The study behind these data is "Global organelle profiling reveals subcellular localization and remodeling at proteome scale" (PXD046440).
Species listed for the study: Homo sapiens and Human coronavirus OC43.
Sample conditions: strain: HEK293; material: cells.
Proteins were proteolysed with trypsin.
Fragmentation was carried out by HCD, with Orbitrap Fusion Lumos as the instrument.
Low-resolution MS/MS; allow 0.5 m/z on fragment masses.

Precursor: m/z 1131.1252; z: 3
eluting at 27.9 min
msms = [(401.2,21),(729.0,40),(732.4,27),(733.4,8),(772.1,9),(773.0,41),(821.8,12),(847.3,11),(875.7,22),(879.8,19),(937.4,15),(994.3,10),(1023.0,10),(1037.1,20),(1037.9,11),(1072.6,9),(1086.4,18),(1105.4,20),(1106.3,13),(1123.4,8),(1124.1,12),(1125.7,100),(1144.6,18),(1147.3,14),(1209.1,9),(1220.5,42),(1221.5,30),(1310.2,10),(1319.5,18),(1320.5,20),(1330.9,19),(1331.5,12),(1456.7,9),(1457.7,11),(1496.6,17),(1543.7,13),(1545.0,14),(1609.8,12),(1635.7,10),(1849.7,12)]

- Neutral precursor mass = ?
  That works out to 3390.354 Da: (m/z − 1.00728) × 3.

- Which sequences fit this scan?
  REDKEDEEDEEDDDVSHVDEEDC(cam)LGVQR - 0.99

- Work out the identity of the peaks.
  1220.5 → y10
729.0 → y12^2
1221.5 → y10 M+1
732.4 → y6
875.7 → b14^2
401.2 → b3
1105.4 → y9
1037.1 → b17^2
879.8 → y15^2
1330.9 → b22^2
1086.4 → b18^2
1319.5 → y11
1543.7 → y13
1106.3 → y9 M+1
821.8 → y14^2
847.3 → y7
1310.2 → y22^2
994.3 → y17^2
1456.7 → y12
1123.4 → y19^2
733.4 → y6 M+1

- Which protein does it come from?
  Peroxisomal membrane protein PEX14 (PEX14, O75381, Homo sapiens), residues 320 to 347.

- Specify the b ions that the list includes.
  b3, b14, b17, b18 and b22.

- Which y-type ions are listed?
  y6, y7, y9, y10, y11, y12, y13, y14, y15, y17, y19 and y22.

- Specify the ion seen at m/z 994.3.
  Peak at m/z 994.3, assigned y17^2: the last 17 residues (DDDVSHVDEEDCLGVQR), charge 2+.